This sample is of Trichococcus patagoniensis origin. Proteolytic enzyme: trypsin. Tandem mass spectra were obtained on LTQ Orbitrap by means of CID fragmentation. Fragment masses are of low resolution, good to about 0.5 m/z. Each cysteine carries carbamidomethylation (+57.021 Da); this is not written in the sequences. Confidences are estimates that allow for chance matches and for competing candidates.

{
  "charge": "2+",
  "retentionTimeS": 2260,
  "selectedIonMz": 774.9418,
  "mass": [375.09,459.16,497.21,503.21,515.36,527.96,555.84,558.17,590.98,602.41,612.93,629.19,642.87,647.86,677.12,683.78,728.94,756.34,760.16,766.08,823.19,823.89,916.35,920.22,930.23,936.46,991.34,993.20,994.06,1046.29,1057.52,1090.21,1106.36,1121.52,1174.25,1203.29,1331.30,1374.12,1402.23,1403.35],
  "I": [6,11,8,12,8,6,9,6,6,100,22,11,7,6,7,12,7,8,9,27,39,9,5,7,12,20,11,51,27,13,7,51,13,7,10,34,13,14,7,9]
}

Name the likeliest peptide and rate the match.
[Gln->pyro-Glu]-QAYPLGLGHAVLQAK
Probability: 0.90

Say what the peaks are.
| m/z | ion |
|---|---|
| 459.16 | y(4) |
| 497.21 | y(10)++ |
| 527.96 | a(5) |
| 555.84 | b(5) |
| 558.17 | y(5) |
| 602.41 | y(12)++ or b(12)++ |
| 612.93 | b(6) |
| 629.19 | y(6) |
| 683.78 | y(13)++ |
| 823.19 | y(8) |
| 920.22 | b(9) |
| 936.46 | y(9) |
| 991.34 | b(10) |
| 993.20 | y(10) |
| 994.06 | y(10) 13C |
| 1090.21 | b(11) |
| 1106.36 | y(11) |
| 1203.29 | y(12) or b(12) |
| 1331.30 | b(13) |

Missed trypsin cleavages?
Missed sites: 0.